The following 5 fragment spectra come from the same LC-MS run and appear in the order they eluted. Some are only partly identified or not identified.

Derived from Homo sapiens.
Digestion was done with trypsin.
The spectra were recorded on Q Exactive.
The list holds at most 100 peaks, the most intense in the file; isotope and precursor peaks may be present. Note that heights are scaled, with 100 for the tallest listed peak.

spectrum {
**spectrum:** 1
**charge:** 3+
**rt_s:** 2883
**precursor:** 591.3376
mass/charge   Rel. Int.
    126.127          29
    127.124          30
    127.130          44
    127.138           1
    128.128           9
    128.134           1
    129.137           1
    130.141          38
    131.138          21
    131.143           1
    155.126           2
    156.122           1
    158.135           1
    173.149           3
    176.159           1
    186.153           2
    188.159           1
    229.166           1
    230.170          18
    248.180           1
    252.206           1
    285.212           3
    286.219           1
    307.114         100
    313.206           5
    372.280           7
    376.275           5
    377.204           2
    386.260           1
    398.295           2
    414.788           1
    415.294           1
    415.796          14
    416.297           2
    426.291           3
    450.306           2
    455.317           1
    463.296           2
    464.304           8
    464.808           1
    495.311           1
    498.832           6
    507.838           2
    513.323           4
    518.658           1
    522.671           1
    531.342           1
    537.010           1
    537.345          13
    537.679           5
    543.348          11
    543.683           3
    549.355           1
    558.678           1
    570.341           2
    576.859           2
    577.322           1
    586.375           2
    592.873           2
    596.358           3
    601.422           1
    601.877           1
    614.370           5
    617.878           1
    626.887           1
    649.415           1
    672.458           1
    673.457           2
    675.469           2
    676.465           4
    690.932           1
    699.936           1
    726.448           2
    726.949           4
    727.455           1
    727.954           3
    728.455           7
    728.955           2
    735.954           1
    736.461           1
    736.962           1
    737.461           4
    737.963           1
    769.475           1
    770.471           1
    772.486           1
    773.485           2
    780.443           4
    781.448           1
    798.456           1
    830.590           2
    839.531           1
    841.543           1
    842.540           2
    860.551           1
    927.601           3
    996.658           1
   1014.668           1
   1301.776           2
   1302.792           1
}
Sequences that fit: {"(+229.16)-M(+15.99)ISTPS(+79.97)PK(+229.16)K(+229.16)": 0.85}
Mods: a TMT 6/10/11-plex tag on the N-terminus, oxidation on M1, phosphorylation on S6, a TMT 6/10/11-plex tag on K8 and a TMT 6/10/11-plex tag on K9
Error: -0.8 ppm
Residues whose order the peaks leave open: I2-S3, T4-S6, P7-K8
Assigned peaks:
376.28,y1
830.59,y3
415.80,y3 2+
377.20,b1
577.32,b3
450.31,y4-H3PO4 2+
996.66,y5-H3PO4
498.83,y5-H3PO4 2+
549.36,y6-H3PO4 2+
649.42,y8-H3PO4 2+
426.29,b2-CH4SO
513.32,b3-CH4SO
614.37,b4-CH4SO
558.68,parent-H3PO4 3+
230.17,whole tag
126.13,reporter ion
127.12,reporter ion
127.13,reporter ion
127.14,reporter ion
128.13,reporter ion
128.13,reporter ion
129.14,reporter ion
130.14,reporter ion
131.14,reporter ion
131.14,reporter ion
416.30,y3 2+ isotope

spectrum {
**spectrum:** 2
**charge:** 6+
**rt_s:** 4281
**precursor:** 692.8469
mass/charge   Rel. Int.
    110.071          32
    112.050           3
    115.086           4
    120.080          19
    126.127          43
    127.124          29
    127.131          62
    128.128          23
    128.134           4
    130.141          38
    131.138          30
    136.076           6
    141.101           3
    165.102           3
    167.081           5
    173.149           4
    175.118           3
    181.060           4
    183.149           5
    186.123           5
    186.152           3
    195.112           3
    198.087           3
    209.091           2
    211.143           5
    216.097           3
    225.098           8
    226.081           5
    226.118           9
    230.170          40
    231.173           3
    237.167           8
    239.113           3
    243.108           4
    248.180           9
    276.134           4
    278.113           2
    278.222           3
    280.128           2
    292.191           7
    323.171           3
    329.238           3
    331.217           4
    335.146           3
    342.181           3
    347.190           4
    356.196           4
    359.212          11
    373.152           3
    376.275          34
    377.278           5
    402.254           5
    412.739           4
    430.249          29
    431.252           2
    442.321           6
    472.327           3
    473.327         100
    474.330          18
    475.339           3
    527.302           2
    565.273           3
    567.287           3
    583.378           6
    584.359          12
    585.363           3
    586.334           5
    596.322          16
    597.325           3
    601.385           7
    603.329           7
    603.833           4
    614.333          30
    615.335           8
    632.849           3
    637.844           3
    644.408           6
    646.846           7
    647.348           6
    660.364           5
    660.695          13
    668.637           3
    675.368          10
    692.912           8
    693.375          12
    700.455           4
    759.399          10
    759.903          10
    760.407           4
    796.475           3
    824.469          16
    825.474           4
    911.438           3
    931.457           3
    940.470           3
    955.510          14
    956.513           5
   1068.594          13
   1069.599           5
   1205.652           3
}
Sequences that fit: {"(+229.16)-EAPSPLMIHSPQM(+15.99)SQFQSLTHQS(+79.97)PPQQNVQPK(+229.16)": 0.70, "(+229.16)-EAPSPLMIHSPQM(+15.99)SQFQS(+79.97)LTHQSPPQQNVQPK(+229.16)": 0.10, "(+229.16)-EAPSPLMIHSPQM(+15.99)SQFQSLT(+79.97)HQSPPQQNVQPK(+229.16)": 0.05}
Assigned peaks for the leading candidate:
376.28,y1
473.33,y2
237.17,y2 2+
601.39,y3
700.46,y4
359.21,b1
430.25,b2
527.30,b3
614.33,b4
824.47,b6
955.51,b7
1068.59,b8
1205.65,b9
603.33,b9 2+
646.85,b10 2+
759.40,b12 2+
940.47,b15 2+
583.38,y3-H2O
584.36,y3-NH3
596.32,b4-H2O
637.84,b10-H2O 2+
331.22,a1
402.25,a2
586.33,a4
796.48,a6
183.15,internal PL-CO
195.11,internal PP
198.09,internal SQ-H2O
211.14,internal PL
216.10,internal SQ
225.10,internal HS
226.12,internal PQ
239.11,internal TH
243.11,internal QN
276.13,internal QF
323.17,internal PPQ
342.18,internal PLM
373.15,internal PQM(+15.99)
565.27,internal PPQQN
567.29,internal PQQNV
110.07,Imm-H
120.08,Imm-F
230.17,whole tag
126.13,reporter ion
127.12,reporter ion
127.13,reporter ion
128.13,reporter ion
128.13,reporter ion
130.14,reporter ion
131.14,reporter ion
231.17,whole tag isotope
377.28,y1 isotope
431.25,b2 isotope
474.33,y2 isotope
585.36,y3-NH3 isotope
597.33,b4-H2O isotope
603.83,b9 2+ isotope
615.34,b4 isotope
647.35,b10 2+ isotope
759.90,b12 2+ isotope
760.41,b12 2+ 2nd isotope
825.47,b6 isotope
956.51,b7 isotope
1069.60,b8 isotope

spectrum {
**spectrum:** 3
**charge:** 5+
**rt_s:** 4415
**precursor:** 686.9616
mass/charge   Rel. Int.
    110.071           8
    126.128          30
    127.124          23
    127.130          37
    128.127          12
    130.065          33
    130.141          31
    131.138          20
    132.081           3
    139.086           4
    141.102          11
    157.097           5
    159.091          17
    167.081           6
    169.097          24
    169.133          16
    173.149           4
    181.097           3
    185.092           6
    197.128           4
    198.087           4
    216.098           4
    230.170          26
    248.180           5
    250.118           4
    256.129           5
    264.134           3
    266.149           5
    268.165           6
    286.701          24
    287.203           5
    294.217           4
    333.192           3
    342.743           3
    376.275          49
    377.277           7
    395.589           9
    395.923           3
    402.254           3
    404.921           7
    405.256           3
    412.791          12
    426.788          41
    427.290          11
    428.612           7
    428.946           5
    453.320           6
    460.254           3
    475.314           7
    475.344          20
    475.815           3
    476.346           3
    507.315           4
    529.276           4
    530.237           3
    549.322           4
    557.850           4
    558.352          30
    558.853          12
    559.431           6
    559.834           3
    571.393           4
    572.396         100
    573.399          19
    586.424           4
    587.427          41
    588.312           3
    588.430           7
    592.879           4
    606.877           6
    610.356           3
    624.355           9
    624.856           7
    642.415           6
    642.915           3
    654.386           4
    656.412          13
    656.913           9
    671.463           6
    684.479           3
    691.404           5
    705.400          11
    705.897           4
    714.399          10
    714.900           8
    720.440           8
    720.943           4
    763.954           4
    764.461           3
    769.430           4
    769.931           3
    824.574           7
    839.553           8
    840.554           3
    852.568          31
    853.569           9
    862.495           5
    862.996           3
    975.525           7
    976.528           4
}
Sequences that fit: {"(+229.16)-K(+229.16)PPAPPS(+79.97)PVQSQSPSTNWS(+79.97)PAVPVK(+229.16)": 0.50, "(+229.16)-K(+229.16)PPAPPS(+79.97)PVQSQS(+79.97)PSTNWSPAVPVK(+229.16)": 0.30, "(+229.16)-K(+229.16)PPAPPS(+79.97)PVQSQSPS(+79.97)TNWSPAVPVK(+229.16)": 0.10, "(+229.16)-K(+229.16)PPAPPS(+79.97)PVQSQSPST(+79.97)NWSPAVPVK(+229.16)": 0.05}
Assigned peaks for the leading candidate:
376.28,y1
475.34,y2
572.40,y3
286.70,y3 2+
671.46,y4
839.55,y6
587.43,b1
294.22,b1 2+
684.48,b2
342.74,b2 2+
852.57,b4
426.79,b4 2+
475.31,b5 2+
705.40,b9 2+
769.43,b10 2+
558.35,b7-H3PO4 2+
606.88,b8-H3PO4 2+
656.41,b9-H3PO4 2+
720.44,b10-H3PO4 2+
763.95,b11-H3PO4 2+
559.43,a1
824.57,a4
141.10,internal PA-CO
157.10,internal SP-CO
167.08,internal SP-H2O
169.10,internal PA
169.13,internal PV-CO
185.09,internal SP
197.13,internal PV
198.09,internal QS-H2O
216.10,internal QS
266.15,internal PPA
268.17,internal PAV
460.25,internal PPAPP
159.09,Imm-W
230.17,whole tag
126.13,reporter ion
127.12,reporter ion
127.13,reporter ion
128.13,reporter ion
130.14,reporter ion
131.14,reporter ion
287.20,y3 2+ isotope
377.28,y1 isotope
427.29,b4 2+ isotope
475.82,b5 2+ isotope
476.35,y2 isotope
558.85,b7-H3PO4 2+ isotope
573.40,y3 isotope
588.43,b1 isotope
656.91,b9-H3PO4 2+ isotope
705.90,b9 2+ isotope
720.94,b10-H3PO4 2+ isotope
764.46,b11-H3PO4 2+ isotope
769.93,b10 2+ isotope
840.55,y6 isotope
853.57,b4 isotope

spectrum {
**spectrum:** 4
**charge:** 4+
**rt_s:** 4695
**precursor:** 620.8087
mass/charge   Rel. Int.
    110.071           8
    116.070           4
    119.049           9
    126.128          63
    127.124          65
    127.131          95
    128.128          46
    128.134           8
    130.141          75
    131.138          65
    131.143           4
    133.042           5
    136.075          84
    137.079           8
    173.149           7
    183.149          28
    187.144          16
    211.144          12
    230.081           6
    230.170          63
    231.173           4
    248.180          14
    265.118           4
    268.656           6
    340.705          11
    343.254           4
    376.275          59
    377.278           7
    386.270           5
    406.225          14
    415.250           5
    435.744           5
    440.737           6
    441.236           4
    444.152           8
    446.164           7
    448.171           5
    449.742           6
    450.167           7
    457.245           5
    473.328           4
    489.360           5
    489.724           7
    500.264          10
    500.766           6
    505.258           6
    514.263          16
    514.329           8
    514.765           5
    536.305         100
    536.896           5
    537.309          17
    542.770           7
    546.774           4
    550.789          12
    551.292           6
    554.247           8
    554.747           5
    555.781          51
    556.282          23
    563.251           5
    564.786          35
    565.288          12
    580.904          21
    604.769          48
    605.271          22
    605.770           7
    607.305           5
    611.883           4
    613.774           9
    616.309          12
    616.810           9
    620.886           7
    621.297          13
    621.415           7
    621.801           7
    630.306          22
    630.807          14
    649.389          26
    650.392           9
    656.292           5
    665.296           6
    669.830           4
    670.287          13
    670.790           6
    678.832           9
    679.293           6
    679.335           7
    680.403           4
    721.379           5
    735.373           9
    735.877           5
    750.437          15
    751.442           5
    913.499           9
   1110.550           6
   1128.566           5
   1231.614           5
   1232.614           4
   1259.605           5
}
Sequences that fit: {"(+229.16)-RQPS(+79.97)MSETMPLYTLC(+57.02)K(+229.16)": 0.98}
Mods: a TMT 6/10/11-plex tag on the N-terminus, phosphorylation on S4, carbamidomethylation on C15 and a TMT 6/10/11-plex tag on K16
Error: -0.9 ppm
Residues whose order the peaks leave open: P3-E7, P10-L11
Assigned peaks:
376.28,y1
536.31,y2
268.66,y2 2+
649.39,y3
750.44,y4
913.50,y5
386.27,b1
514.33,b2
563.25,b7 2+
613.77,b8 2+
679.29,b9 2+
680.40,b4-H3PO4
340.71,b4-H3PO4 2+
406.23,b5-H3PO4 2+
449.74,b6-H3PO4 2+
489.72,b6-H2O 2+
514.26,b7-H3PO4 2+
554.25,b7-H2O 2+
1128.57,b8-H3PO4
564.79,b8-H3PO4 2+
604.77,b8-H2O 2+
1259.61,b9-H3PO4
630.31,b9-H3PO4 2+
670.29,b9-H2O 2+
678.83,b10-H3PO4 2+
735.37,b11-H3PO4 2+
616.31,parent-H2O 4+
183.15,internal PL-CO
211.14,internal PL
265.12,internal YT
133.04,Imm-C(cam)
136.08,Imm-Y
230.17,whole tag
126.13,reporter ion
127.12,reporter ion
127.13,reporter ion
128.13,reporter ion
128.13,reporter ion
130.14,reporter ion
131.14,reporter ion
131.14,reporter ion
137.08,Imm-Y isotope
231.17,whole tag isotope
377.28,y1 isotope
514.77,b7-H3PO4 2+ isotope
537.31,y2 isotope
554.75,b7-H2O 2+ isotope
565.29,b8-H3PO4 2+ isotope
605.27,b8-H2O 2+ isotope
605.77,b8-H2O 2+ 2nd isotope
630.81,b9-H3PO4 2+ isotope
650.39,y3 isotope
670.79,b9-H2O 2+ isotope
679.34,b10-H3PO4 2+ isotope
735.88,b11-H3PO4 2+ isotope
751.44,y4 isotope

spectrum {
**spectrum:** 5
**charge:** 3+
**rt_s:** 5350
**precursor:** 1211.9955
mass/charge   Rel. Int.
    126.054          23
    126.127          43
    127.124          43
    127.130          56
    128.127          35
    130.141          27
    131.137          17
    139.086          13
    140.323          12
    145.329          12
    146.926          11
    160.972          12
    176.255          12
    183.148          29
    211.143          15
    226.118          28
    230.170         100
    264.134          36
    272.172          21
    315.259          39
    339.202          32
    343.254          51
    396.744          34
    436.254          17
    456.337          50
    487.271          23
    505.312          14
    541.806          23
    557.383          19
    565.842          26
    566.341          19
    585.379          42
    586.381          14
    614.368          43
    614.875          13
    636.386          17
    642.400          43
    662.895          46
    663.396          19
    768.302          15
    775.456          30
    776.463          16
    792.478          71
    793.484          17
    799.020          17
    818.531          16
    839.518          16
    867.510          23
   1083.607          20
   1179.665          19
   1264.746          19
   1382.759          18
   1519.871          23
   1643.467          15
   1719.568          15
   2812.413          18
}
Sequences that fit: {"(+229.16)-ILEGPQQSLSGSPLQPIPAS(+79.97)PPPQIPPGLRPR": 0.60, "(+229.16)-ILEGPQQSLSGS(+79.97)PLQPIPASPPPQIPPGLRPR": 0.20, "(+229.16)-ILEGPQQSLS(+79.97)GSPLQPIPASPPPQIPPGLRPR": 0.05}
Assigned peaks for the leading candidate:
272.17,y2
792.48,y7
396.74,y7 2+
565.84,y10 2+
614.37,y11 2+
662.90,y12 2+
343.25,b1
456.34,b2
585.38,b3
642.40,b4
867.51,b6
775.46,y7-NH3
315.26,a1
557.38,a3
839.52,a6
183.15,internal PL-CO
211.14,internal PL
226.12,internal PQ
339.20,internal PLQ
436.25,internal PLQP
230.17,whole tag
126.13,reporter ion
127.12,reporter ion
127.13,reporter ion
128.13,reporter ion
130.14,reporter ion
131.14,reporter ion
566.34,y10 2+ isotope
586.38,b3 isotope
614.88,y11 2+ isotope
663.40,y12 2+ isotope
776.46,y7-NH3 isotope
793.48,y7 isotope